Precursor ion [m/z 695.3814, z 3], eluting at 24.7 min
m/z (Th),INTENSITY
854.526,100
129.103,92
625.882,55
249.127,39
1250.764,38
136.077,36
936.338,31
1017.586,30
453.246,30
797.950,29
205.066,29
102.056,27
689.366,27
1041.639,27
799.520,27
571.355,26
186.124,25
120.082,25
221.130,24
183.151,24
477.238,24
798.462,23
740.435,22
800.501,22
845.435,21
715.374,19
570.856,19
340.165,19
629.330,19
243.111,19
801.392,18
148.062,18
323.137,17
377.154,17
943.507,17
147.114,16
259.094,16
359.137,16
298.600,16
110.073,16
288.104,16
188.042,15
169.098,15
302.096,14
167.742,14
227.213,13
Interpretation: GM[Oxidation]TAIDTGAPISVPVGKGALGR, strong, 90%
PTMs: oxidation on M2 | Molecular formula: C89H154N26O29S | Calculated mass: 2083.1096 Da | Error: +6.1 ppm | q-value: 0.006 | Protein match: ATP synthase subunit beta (atpD, A0A4P6I4U9) | Residues: 75-96 | Precursor neutral mass: 2083.122 Da | Order not fixed by the main ion series: G1-M2, T3-A4, T7-A9, P10-V13, P14-R22
Labelled peaks:
* 205.066 = b2+
* 288.104 = b3-H2O+
* 359.137 = b4-H2O+
* 377.154 = b4+
* 625.882 = y13++
* 689.366 = precursor-H2O+++
* 740.435 = y16++
* 797.950 = y17++
* 854.526 = y9+
* 1250.764 = y13+

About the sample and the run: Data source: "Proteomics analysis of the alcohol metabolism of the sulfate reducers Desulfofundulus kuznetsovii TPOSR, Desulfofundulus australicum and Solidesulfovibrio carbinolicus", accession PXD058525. Conditions of this sample: material: cells; genotype: wild type; treatment: electron donor: ethanol; dose: 20 mM; medium: sulfate basal medium with cobalt and vitamin B12; time: mid-exponential phase. Proteins were cut into peptides with trypsin. Precursors were fragmented using HCD; instrument: Orbitrap Exploris 480.